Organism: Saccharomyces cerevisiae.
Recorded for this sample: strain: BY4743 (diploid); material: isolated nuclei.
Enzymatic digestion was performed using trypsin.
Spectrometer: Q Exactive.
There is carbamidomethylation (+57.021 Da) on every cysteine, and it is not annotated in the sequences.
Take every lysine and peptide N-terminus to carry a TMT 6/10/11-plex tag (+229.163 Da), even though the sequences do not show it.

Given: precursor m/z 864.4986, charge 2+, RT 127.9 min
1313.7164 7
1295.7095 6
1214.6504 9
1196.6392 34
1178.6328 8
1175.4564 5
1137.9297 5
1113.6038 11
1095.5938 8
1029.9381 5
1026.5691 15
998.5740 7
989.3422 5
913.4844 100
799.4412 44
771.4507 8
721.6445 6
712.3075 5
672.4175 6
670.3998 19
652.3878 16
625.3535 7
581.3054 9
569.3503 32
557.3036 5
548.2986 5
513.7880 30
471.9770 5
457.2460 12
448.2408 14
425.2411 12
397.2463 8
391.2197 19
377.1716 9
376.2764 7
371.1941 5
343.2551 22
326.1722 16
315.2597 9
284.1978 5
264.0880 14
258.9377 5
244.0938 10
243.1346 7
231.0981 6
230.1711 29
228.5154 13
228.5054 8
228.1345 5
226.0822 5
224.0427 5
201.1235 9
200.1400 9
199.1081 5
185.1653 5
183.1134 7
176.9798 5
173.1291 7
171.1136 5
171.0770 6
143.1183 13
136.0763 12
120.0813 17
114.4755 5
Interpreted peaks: 343.2551 b1; 569.3503 b3; 670.3998 b4; 799.4412 b5; 913.4844 b6; 1026.5691 b7; 1113.6038 b8; 1214.6504 b9; 1313.7164 b10; 284.1978 y3-18; 652.3878 b4-18; 1095.5938 b8-18; 1196.6392 b9-18; 1295.7095 b10-18; 315.2597 a1; 771.4507 a5; 998.5740 a7; 143.1183 int(IG-28); 171.1136 int(IG); 173.1291 int(LS-28); 183.1134 int(LS-18); 200.1400 int(NL-28); 201.1235 int(LS); 226.0822 int(EN-18); 228.1345 int(NL); 231.0981 int(ET); 244.0938 int(EN); 230.1711 whole tag
Possible identities: {"LPETENLSTVIGIL": 0.99}
Mods: only the fixed ones; Chemical formula: C75[13C]4H135N16[15N]O25; Mass error: -5.4 ppm; Share of listed intensity explained: 59%; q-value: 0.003; Protein's organism: Saccharomyces cerevisiae; Neutral mass: 1726.983 Da; Order taken from the database: P2-E3, I11-L14